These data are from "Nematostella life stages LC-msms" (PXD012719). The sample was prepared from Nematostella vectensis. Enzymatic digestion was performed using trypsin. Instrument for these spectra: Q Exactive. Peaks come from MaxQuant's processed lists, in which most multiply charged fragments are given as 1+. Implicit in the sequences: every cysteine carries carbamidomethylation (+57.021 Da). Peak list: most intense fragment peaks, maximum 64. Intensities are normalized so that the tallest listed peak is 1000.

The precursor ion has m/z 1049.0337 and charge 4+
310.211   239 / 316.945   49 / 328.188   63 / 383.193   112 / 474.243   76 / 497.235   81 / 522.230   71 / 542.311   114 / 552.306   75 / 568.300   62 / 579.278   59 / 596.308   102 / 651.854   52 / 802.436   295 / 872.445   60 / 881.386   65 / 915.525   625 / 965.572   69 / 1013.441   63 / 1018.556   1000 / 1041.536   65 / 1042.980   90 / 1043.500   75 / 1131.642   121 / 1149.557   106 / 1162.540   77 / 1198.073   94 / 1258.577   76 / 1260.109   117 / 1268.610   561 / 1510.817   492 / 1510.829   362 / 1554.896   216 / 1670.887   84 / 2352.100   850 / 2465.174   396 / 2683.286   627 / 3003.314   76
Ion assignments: 802.436 y7, 915.525 y8 +L, 1510.817 y14, 1042.980 b19++, 2352.100 b22 +PGL, 2465.174 b23 +I, 1268.610 b24++ +A, 2683.286 b25 +F, 497.235 b5-H2O, 1260.109 b24-NH3++, 383.193 int(PGLD)
Candidate: (carb)-VIDSGPNDHVFVFFSDHGAPGLIAFPGLDNVLTAQQLNK (prob. 35%)
Measured neutral mass: 4192.106 Da